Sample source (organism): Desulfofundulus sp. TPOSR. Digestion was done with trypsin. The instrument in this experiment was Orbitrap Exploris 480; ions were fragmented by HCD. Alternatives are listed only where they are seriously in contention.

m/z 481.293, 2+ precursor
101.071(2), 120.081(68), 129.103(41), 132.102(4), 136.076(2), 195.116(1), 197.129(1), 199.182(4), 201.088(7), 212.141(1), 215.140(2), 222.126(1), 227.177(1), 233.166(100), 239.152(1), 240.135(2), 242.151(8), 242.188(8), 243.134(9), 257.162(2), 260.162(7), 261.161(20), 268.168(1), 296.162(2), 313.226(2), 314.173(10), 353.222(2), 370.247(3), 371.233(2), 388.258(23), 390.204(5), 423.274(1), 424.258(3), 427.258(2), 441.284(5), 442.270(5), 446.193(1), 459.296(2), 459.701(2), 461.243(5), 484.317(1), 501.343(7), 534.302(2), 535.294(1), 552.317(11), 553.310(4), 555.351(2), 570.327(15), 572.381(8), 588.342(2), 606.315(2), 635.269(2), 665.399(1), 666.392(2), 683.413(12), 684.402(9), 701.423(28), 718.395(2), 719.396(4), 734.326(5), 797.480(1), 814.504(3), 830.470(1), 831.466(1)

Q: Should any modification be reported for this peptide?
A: No, there is none to report.

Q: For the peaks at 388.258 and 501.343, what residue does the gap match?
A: They sit 113.085 apart, and that matches leucine or isoleucine (L/I) (residue mass 113.084).

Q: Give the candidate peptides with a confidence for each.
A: FIEAIKQL, firm

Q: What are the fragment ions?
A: 132.102 [y1] | 260.162 [y2] | 388.258 [y3] | 501.343 [y4] | 572.381 [y5] | 701.423 [y6] | 814.504 [y7] | 261.161 [b2] | 390.204 [b3] | 461.243 [b4] | 242.151 [y2-H2O] | 243.134 [y2-NH3] | 370.247 [y3-H2O] | 371.233 [y3-NH3] | 484.317 [y4-NH3] | 555.351 [y5-NH3] | 683.413 [y6-H2O] | 797.480 [y7-NH3] | 233.166 [a2] | 201.088 [int(EA)] | 242.188 [int(IK)] | 257.162 [int(KQ)] | 296.162 [int(IEA-H2O)] | 313.226 [int(AIK)] | 314.173 [int(IEA)] | 427.258 [int(IEAI)] | 441.284 [int(AIKQ)] | 442.270 [int(EAIK)] | 101.071 [imm(Q)] | 120.081 [imm(F)]

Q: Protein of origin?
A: Alcohol dehydrogenase, class IV (SAMN02745219_01651, A0A1M6G6R9, Desulfofundulus thermosubterraneus), residues 323 to 330.

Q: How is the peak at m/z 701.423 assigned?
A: The identity of the m/z 701.423 peak is y6: the last 6 residues (EAIKQL), charge 1+.

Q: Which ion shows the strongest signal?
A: The peak at m/z 233.166 belongs to a2, i.e. the first 2 residues (FI), charge 1+, minus CO.

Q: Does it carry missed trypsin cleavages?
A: Yes, 1; the enzyme did not cut after K6.